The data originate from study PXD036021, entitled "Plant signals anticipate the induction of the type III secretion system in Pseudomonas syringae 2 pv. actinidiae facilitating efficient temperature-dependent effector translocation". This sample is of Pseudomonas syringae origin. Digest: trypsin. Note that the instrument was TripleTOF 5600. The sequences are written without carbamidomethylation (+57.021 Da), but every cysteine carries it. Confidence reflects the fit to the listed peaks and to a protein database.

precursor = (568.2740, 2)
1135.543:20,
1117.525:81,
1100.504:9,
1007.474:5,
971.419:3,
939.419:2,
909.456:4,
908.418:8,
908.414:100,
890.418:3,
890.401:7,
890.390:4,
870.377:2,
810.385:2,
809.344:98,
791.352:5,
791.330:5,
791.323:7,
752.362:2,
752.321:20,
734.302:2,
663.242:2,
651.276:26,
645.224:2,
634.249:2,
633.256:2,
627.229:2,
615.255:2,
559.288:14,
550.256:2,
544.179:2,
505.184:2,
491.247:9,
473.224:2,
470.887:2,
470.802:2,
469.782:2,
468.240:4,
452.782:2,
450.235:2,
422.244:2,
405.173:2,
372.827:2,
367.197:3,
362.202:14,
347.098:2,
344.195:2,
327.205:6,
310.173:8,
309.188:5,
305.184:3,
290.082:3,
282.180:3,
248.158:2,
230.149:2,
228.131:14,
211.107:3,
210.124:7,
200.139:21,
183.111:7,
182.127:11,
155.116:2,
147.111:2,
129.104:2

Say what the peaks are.
y1 +K at 147.111, y2 +T at 248.158, y3 +G at 305.184, y4 +G at 362.202, y5 +E at 491.247, y6 +C at 651.276, y7 +T at 752.321, y8 +G at 809.344, y8 2+ at 405.173, y9 +V at 908.414, y10 +V at 1007.474, b2 +QV at 228.131, b3 +V at 327.205, y2-H2O at 230.149, y4-H2O at 344.195, y6-H2O at 633.256, y6-NH3 at 634.249, y7-H2O at 734.302, y8-H2O at 791.330, y9-H2O at 890.401, b2-H2O at 210.124, b2-NH3 at 211.107, b3-H2O at 309.188, b3-NH3 at 310.173, b4-NH3 at 367.197, b5-NH3 at 468.240, b9-H2O at 870.377, b10-H2O at 971.419, a2 at 200.139, prec at 1135.543, internal CEG at 347.098

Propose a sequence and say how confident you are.
QVVGTCEGGTK
Confidence: 0.99
Close rivals: none in contention

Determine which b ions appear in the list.
b2 and b3.

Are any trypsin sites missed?
No missed cleavages.